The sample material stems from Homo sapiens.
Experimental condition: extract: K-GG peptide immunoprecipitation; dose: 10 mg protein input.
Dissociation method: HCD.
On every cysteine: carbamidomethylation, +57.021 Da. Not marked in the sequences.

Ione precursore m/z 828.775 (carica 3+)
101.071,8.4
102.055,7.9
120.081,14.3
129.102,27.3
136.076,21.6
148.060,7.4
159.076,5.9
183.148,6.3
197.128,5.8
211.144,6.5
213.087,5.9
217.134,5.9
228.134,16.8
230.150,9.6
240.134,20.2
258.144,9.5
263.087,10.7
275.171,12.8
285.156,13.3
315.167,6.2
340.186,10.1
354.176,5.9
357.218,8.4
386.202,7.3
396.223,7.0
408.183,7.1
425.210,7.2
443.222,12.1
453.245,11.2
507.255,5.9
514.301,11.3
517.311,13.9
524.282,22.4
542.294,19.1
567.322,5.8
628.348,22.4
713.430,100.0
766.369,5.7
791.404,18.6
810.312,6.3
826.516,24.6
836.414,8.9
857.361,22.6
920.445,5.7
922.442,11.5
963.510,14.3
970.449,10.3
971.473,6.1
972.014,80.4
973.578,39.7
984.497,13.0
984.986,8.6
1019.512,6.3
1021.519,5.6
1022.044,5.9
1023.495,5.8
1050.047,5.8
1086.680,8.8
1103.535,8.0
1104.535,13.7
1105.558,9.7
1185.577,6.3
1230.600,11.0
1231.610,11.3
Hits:
1. ASVQGVPLESSNNDIFLPVKQ[Deamidated]KI (prob. 0.65)
2. ASVQGVPLESSN[Deamidated]NDIFLPVKQKI (prob. 0.15)
3. ASVQGVPLESSNN[Deamidated]DIFLPVKQKI (prob. 0.15)
Interpreted peaks for the leading candidate:
y17^2: 972.014
b6-H2O: 524.282
b3-H2O: 240.134
b6: 542.294
y17-NH3^2: 963.510
Imm-F: 120.081
VQG internal: 285.156
b5: 443.222
PLE internal: 340.186
a3: 230.150
b3: 258.144
y9: 1086.680
Imm-Q: 101.071
Imm-E: 102.055
b4: 386.202
b5-H2O: 425.210
SVQ internal: 315.167
b2: 159.076